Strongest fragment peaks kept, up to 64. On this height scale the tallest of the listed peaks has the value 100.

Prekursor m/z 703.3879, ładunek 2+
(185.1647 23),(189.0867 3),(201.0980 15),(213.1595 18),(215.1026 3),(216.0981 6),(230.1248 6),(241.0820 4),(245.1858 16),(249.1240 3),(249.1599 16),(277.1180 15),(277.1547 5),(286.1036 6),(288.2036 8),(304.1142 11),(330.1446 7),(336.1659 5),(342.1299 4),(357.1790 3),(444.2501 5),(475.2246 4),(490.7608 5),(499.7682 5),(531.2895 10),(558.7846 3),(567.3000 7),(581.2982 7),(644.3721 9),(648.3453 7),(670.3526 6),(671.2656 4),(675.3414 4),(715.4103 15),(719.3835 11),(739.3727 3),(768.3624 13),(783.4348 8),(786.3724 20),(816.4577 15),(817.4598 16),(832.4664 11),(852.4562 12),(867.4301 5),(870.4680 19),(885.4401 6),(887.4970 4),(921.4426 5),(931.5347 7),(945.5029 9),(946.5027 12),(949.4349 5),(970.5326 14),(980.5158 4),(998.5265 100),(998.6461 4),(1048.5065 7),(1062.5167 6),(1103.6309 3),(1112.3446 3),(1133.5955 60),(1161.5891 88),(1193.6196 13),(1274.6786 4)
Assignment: LVADRDLSQYIL (firm)
Calculated mass: 1404.7613 Da | Precursor mass error: -0.0 ppm | Matched intensity: 57% | Protein: ATP-dependent protease ATPase subunit HslU (hslU, Q8KD63) | Location: 480-491 | Species: Chlorobaculum tepidum | Precursor neutral mass: 1404.761 Da
Ion assignments:
185.1647 a2
213.1595 b2
216.0981 internal SQ
245.1858 y2
249.1599 internal YI-28
277.1547 internal YI
490.7608 b9-18^2
499.7682 b9^2
581.2982 b10^2
670.3526 b6
783.4348 b7
852.4562 b8-18
870.4680 b8
970.5326 a9
980.5158 b9-18
998.5265 b9
1133.5955 a10
1161.5891 b10
1193.6196 y10
1274.6786 b11

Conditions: Organism: Chlorobaculum tepidum TLS. Sample conditions: material: extracellular sulfur globules; time: 20 hours post incubation. Digestion enzyme: trypsin. Which fragmentation method? HCD.